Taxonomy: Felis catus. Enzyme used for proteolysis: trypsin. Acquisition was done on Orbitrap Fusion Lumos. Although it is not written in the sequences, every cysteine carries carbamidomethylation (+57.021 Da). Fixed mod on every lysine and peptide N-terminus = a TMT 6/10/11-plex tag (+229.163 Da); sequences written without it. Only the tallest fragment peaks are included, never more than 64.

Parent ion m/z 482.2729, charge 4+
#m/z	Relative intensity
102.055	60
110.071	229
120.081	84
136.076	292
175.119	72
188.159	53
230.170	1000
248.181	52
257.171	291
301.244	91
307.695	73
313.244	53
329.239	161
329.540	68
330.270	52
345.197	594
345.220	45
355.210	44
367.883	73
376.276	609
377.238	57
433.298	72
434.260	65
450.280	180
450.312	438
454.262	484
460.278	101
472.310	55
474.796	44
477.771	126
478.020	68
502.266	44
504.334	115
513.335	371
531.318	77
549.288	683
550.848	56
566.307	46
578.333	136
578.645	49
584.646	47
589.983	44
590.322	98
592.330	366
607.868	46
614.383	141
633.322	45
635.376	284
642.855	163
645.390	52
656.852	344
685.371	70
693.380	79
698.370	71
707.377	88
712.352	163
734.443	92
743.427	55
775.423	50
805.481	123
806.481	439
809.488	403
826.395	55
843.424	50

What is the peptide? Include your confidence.
  FGDYNKETHK (confidence 99%)

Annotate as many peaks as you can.
* 230.170 = tag ion
* 549.288 = b3
* 376.276 = y1
* 513.335 = y2
* 592.330 = b6²⁺
* 656.852 = b7²⁺
* 136.076 = Imm-Y
* 257.171 = y2²⁺
* 635.376 = int. YNK
* 110.071 = Imm-H
* 712.352 = b4
* 614.383 = y3
* 477.771 = prec-H2O⁴⁺
* 707.377 = b8²⁺
* 120.081 = Imm-F
* 307.695 = y3²⁺
* 698.370 = b8-H2O²⁺
* 478.020 = prec-NH3⁴⁺
* 434.260 = b2
* 102.055 = Imm-E
* 377.238 = b1
* 550.848 = y5²⁺
* 743.427 = y4
* 472.310 = int. NK
* 826.395 = b5
* 775.423 = y9²⁺
* 607.868 = y6²⁺

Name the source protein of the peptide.
FERM domain-containing protein (EZR, A0ABI7YAY9), residues 134 to 143.